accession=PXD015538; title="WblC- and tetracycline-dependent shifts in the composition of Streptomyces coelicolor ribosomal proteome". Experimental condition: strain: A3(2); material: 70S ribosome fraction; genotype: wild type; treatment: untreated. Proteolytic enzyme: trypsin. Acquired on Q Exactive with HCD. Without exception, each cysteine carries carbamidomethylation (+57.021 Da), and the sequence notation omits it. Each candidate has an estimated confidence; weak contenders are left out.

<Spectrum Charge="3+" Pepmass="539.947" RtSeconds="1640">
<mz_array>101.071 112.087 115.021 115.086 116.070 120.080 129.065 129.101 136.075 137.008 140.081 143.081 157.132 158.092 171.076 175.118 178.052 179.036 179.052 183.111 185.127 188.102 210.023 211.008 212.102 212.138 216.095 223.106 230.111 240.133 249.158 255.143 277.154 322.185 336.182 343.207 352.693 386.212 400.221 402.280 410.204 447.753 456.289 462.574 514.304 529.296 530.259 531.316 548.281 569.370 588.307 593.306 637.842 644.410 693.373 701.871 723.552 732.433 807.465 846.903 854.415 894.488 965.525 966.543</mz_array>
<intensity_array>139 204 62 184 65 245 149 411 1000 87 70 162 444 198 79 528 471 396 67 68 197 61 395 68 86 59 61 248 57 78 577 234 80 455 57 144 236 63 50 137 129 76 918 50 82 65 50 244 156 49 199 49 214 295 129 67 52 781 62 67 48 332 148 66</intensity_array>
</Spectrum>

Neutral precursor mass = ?
1616.819 Da, from (m/z − 1.00728) × 3.

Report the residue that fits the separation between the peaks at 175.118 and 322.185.
The two peaks differ by 147.067; this matches phenylalanine (F), residue mass 147.068.

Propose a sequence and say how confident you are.
1. NTQVVKEDRPEFR: secure

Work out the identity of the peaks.
y_1 175.118, y_2 322.185, y_4 548.281, y_5^2+ 352.693, y_6^2+ 410.204, y_9^2+ 588.307, y_10^2+ 637.842, y_11^2+ 701.871, b_2 216.095, b_7^2+ 400.221, y_1-NH3 158.092, y_8-NH3^2+ 530.259, a_2 188.102, immonium Q 101.071, immonium R-NH3 112.087, immonium F 120.080

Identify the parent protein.
Large ribosomal subunit protein uL30 (rpmD, P46789), residues 32 to 44.

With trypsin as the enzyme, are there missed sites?
1, located after K6.

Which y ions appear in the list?
y1, y2, y4, y5, y6, y9, y10 and y11.

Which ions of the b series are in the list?
b2 and b7.